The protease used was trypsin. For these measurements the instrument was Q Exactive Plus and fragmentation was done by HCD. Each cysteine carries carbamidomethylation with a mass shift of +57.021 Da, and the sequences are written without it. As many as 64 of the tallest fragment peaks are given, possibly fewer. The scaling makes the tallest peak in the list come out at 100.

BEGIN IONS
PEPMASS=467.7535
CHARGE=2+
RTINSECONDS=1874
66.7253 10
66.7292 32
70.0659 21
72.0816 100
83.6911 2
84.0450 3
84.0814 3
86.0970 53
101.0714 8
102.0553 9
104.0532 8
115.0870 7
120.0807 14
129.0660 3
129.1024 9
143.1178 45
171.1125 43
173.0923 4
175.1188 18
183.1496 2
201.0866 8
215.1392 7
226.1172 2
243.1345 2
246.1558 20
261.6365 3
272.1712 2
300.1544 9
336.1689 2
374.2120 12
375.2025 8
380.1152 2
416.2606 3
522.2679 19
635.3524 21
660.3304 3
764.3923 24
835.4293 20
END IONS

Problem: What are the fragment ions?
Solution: 175.1188 -> y1+, 246.1558 -> y2+, 375.2025 -> y3+, 522.2679 -> y4+, 261.6365 -> y4++, 635.3524 -> y5+, 764.3923 -> y6+, 835.4293 -> y7+, 171.1125 -> b2+, 300.1544 -> b3+, 143.1178 -> a2+, 173.0923 -> internal AE-CO, 201.0866 -> internal AE, 215.1392 -> internal EL-CO, 243.1345 -> internal EL, 72.0816 -> imm. V, 84.0450 -> imm. E-H2O, 86.0970 -> imm. L/I, 102.0553 -> imm. E, 120.0807 -> imm. F

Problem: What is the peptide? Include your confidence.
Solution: VAELFEAR - 99%

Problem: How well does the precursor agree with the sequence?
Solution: With a calculated m/z of 467.7533, the error comes to +0.5 ppm.

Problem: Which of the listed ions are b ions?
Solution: b2 and b3.

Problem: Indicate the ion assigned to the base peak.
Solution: m/z 72.0816 is assigned as imm. V, that is, the immonium ion of valine.

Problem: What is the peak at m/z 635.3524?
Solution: For m/z 635.3524, the assignment is y5+: the last 5 residues (LFEAR), charge 1+.